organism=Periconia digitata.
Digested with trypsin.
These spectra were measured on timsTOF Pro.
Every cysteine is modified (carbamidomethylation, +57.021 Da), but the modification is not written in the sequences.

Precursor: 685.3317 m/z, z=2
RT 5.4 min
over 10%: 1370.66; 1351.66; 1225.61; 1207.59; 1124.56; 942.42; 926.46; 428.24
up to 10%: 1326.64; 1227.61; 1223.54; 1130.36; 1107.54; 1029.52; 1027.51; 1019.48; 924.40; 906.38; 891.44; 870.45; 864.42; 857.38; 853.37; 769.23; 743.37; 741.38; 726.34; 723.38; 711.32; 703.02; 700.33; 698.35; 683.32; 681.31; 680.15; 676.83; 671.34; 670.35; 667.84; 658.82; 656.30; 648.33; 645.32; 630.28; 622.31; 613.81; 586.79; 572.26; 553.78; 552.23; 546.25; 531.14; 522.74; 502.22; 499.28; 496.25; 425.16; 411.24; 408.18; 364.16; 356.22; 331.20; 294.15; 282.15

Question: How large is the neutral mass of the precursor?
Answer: First m/z − 1.00728, then × 2: 1368.649 Da.

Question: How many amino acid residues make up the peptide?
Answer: It contains 15 residues.

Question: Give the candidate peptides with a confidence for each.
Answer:
1. GSTPTGQAGNAPPSK (confidence 99%)

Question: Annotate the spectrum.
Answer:
- 331.20: y3
- 428.24: y4
- 499.28: y5
- 670.35: y7
- 741.38: y8
- 926.46: y10
- 1027.51: y11
- 1124.56: y12
- 1225.61: y13
- 700.33: b8
- 942.42: b11
- 1223.54: b14
- 723.38: y8-H2O
- 1107.54: y12-NH3
- 553.78: y12-H2O++
- 1207.59: y13-H2O
- 853.37: b10-H2O
- 924.40: b11-H2O
- 676.83: p-NH3++

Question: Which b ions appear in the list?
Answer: b8, b11 and b14.

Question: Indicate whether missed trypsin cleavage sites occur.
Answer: None present.

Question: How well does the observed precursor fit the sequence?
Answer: Theoretical m/z = 685.3390, thus error = -10.6 ppm.